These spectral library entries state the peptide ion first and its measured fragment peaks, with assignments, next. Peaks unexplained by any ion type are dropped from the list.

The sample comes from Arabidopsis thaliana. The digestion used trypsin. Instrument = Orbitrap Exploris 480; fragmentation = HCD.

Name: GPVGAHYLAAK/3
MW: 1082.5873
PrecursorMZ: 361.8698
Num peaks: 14
127.087 97 a2
129.103 100 y1-H2O
130.087 67 y1-NH3
136.076 65 immonium Y
147.113 93 y1
155.082 55 b2
200.140 94 y2-H2O
218.151 19 y2
266.126 18 int(GAH)
289.188 19 y3
351.702 34 y6^2+
415.731 48 y8^2+
465.266 30 y9^2+
565.337 32 y5
Certainty: 0.99

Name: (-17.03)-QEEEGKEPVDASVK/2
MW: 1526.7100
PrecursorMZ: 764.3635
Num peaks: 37
129.102 57 y1-H2O
130.087 19 y1-NH3
147.113 41 y1
186.124 28 int(GK)
241.082 26 b2
246.182 16 y2
259.093 11 int(EE)
297.156 9 int(EGK-H2O)
298.104 6 int(EEG-H2O)
312.156 6 int(PVD)
315.167 10 int(EGK)
316.114 7 int(EEG)
333.214 16 y3
342.130 5 a3
370.125 19 b3
404.251 35 y4
499.168 9 b4
515.283 17 y10^2+
519.278 17 y5
556.190 7 b5
570.800 8 y11-H2O^2+
579.805 8 y11^2+
644.327 8 y12^2+
684.286 6 b6
715.400 100 y7
755.359 19 precursor-H2O^2+
795.317 17 b7-H2O
813.327 59 b7
826.433 17 y8-H2O
844.442 48 y8
972.537 11 y9
1009.450 12 b9
1029.559 26 y10
1124.475 23 b10
1195.511 6 b11
1264.537 11 b12-H2O
1282.546 11 b12
Certainty: 0.99

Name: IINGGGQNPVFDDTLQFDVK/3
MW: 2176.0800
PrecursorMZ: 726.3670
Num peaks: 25
120.081 66 immonium F
129.103 20 y1-H2O
130.087 17 y1-NH3
147.114 28 y1
169.134 43 int(PV-CO)
197.130 16 int(PV)
199.181 73 a2
227.177 35 b2
228.135 12 int(IN)
242.151 12 int(LQ)
246.183 20 y2
300.130 11 int(GQN)
508.279 27 y4
636.338 23 y5
640.347 21 b7
737.362 38 b8-NH3
749.421 14 y6
754.388 92 b8
850.468 16 y7
965.500 19 y8
1080.533 43 y9
1227.593 100 y10
1326.656 14 y11
1423.725 12 y12
1424.718 15 y12 M+1
Certainty: 0.99

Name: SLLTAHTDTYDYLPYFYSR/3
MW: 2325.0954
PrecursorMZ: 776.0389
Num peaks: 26
120.081 7 immonium F
136.076 71 immonium Y
173.129 17 a2
175.120 18 y1
201.124 14 b2
233.129 13 int(PY-CO)
261.125 11 int(PY)
262.153 3 y2
408.192 6 y3-NH3
416.705 18 y6^2+
425.217 4 y3
572.286 17 y4
735.349 17 y5
815.377 5 y6-NH3
832.401 100 y6
839.427 4 b8
940.475 7 b9
945.483 3 y7
946.490 4 y7 M+1
1108.547 4 y8
1200.557 4 b11-H2O
1218.567 33 b11
1353.638 4 a12
1354.630 5 a12 M+1
1381.633 13 b12
1382.631 13 b12 M+1
Certainty: 0.99

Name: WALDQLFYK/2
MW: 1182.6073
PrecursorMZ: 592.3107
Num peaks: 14
120.081 57 immonium F
129.103 33 y1-H2O
136.076 36 immonium Y
147.113 21 y1
159.092 100 immonium W
230.130 44 a2
258.126 15 b2
310.178 19 y2
357.178 31 int(LDQ)
457.247 16 y3
698.386 23 y5
813.415 18 y6
926.503 20 y7
997.542 37 y8
Certainty: 0.99

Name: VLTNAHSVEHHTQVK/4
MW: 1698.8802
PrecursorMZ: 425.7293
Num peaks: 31
129.103 46 y1-H2O
130.087 37 y1-NH3
147.113 43 y1
185.165 100 a2
187.145 31 int(LT-CO)
209.104 17 int(AH)
213.160 23 b2
215.140 16 int(LT)
216.099 38 int(TN)
230.114 12 int(TQ)
246.182 22 y2
297.672 12 y5-H2O^2+
306.678 41 y5^2+
375.208 26 y6^2+
401.209 12 y10^3+
462.902 16 y12^3+
475.289 40 y4
496.584 47 y13^3+
532.779 37 y9^2+
592.303 22 y10-H2O^2+
601.308 60 y10^2+
612.348 38 y5
627.821 12 y11-H2O^2+
636.828 30 y11^2+
685.340 13 y12-NH3^2+
693.849 36 y12^2+
735.866 14 y13-NH3^2+
744.373 30 y13^2+
878.454 15 y7
977.521 13 y8
1064.551 31 y9
Certainty: 0.99